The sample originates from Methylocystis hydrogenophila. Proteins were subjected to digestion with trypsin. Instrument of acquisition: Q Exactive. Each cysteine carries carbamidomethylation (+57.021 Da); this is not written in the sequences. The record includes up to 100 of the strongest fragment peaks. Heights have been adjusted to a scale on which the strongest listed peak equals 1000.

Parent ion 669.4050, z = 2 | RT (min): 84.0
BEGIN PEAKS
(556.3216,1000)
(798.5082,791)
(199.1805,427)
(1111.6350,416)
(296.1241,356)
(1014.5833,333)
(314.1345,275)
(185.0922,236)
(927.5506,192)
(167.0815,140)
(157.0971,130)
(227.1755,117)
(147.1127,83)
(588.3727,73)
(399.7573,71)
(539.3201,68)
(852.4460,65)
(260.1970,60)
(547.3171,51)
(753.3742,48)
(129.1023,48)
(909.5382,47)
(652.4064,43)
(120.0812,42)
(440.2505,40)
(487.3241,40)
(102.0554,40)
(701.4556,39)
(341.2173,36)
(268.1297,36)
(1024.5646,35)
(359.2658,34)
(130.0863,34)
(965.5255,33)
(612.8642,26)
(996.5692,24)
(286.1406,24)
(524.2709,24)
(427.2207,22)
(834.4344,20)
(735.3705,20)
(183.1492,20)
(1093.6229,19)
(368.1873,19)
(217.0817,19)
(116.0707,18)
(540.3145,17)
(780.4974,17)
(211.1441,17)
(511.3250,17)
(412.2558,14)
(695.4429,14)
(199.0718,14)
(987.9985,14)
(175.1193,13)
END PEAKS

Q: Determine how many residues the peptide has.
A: It has 12 residues.

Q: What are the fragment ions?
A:
ion	m/z
immonium E	102.06
y1-H2O	129.10
y1-NH3	130.09
y1	147.11
internal PS-CO	157.10
internal PS-H2O	167.08
internal LP-CO	183.15
internal PS	185.09
internal SE-H2O	199.07
a2	199.18
internal LP	211.14
internal SE	217.08
b2	227.18
y2	260.20
internal PSE-H2O	296.12
internal PSE	314.13
internal QVL	341.22
y3	359.27
y7^2	399.76
internal LPSE	427.22
internal PLTQ	440.25
y4	487.32
internal PSEPL	524.27
internal PLTQV	539.32
y10-H2O^2	547.32
y10^2	556.32
y5	588.37
y11^2	612.86
internal PLTQVL	652.41
y6	701.46
y7-H2O	780.50
y7	798.51
y8-H2O	909.54
y8	927.55
y9-H2O	996.57
y9	1014.58
y10-H2O	1093.62
y10	1111.64

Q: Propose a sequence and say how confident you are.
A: LLPSEPLTQVLK
Est. probability: 99%

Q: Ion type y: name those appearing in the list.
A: y1, y2, y3, y4, y5, y6, y7, y8, y9, y10 and y11.

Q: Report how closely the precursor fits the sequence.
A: The computed m/z is 669.4056; the error is therefore -0.9 ppm.